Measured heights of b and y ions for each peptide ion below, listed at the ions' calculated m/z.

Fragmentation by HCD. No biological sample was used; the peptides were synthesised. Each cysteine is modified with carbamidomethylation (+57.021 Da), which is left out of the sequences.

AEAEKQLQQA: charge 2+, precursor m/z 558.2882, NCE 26
mass=201.0870, height=100 (b2)
mass=218.1135, height=38 (y2)
mass=272.1241, height=15 (b3)
mass=346.1721, height=9 (y3)
mass=385.7058, height=2 (b7^2)
mass=401.1667, height=9 (b4)
mass=449.7351, height=15 (b8^2)
mass=458.2484, height=15 (y8^2)
mass=459.2562, height=2 (y4)
mass=513.7643, height=16 (b9^2)
mass=522.7697, height=3 (y9^2)
mass=529.2617, height=4 (b5)
mass=587.3148, height=4 (y5)
mass=657.3203, height=13 (b6)
mass=715.4097, height=15 (y6)
mass=770.4043, height=30 (b7)
mass=844.4523, height=14 (y7)
mass=898.4629, height=82 (b8)
mass=915.4894, height=48 (y8)
mass=1026.5215, height=1 (b9)

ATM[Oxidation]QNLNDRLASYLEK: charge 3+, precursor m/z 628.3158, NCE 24
mass=147.1128, height=6 (y1)
mass=173.0921, height=22 (b2)
mass=276.1554, height=3 (y2)
mass=320.1275, height=5 (b3)
mass=448.1860, height=4 (b4)
mass=490.2822, height=6 (y8^2)
mass=547.7957, height=7 (y9^2)
mass=562.2290, height=3 (b5)
mass=587.2877, height=4 (b10^2)
mass=604.8171, height=23 (y10^2)
mass=639.3348, height=4 (y5)
mass=661.3591, height=21 (y11^2)
mass=675.3130, height=3 (b6)
mass=710.3719, height=9 (y6)
mass=718.3806, height=47 (y12^2)
mass=782.4099, height=92 (y13^2)
mass=823.4560, height=1 (y7)
mass=855.9276, height=100 (y14^2)
mass=906.4515, height=3 (y15^2)

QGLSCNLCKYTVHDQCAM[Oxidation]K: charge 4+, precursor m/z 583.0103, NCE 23
mass=186.0873, height=3 (b2)
mass=453.1838, height=3 (y7^2)
mass=466.2164, height=9 (y11^3)
mass=519.5600, height=8 (y12^3)
mass=553.2419, height=3 (y9^2)
mass=557.2547, height=3 (y13^3)
mass=595.2690, height=30 (y14^3)
mass=634.7736, height=6 (y10^2)
mass=648.6125, height=69 (y15^3)
mass=677.6232, height=100 (y16^3)
mass=715.3179, height=15 (y17^3)
mass=734.3251, height=17 (y18^3)
mass=778.8364, height=7 (y12^2)

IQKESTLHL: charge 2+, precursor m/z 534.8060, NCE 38
mass=132.1019, height=13 (y1)
mass=242.1499, height=40 (b2)
mass=269.1608, height=100 (y2)
mass=469.2587, height=39 (b8^2)
mass=570.3246, height=30 (y5)
mass=699.3672, height=30 (y6)
mass=827.4622, height=54 (y7)

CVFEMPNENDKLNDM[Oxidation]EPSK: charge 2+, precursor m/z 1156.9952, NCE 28
mass=260.1064, height=46 (b2)
mass=331.1976, height=63 (y3)
mass=407.1747, height=13 (b3)
mass=536.2173, height=100 (b4)
mass=607.2756, height=62 (y5)
mass=667.2578, height=43 (b5)
mass=823.8699, height=93 (y14^2)
mass=836.3455, height=18 (y7)
mass=889.3902, height=51 (y15^2)
mass=953.9115, height=21 (y16^2)
mass=1027.4457, height=64 (y17^2)
mass=1077.5245, height=22 (y9)
mass=1646.7327, height=69 (y14)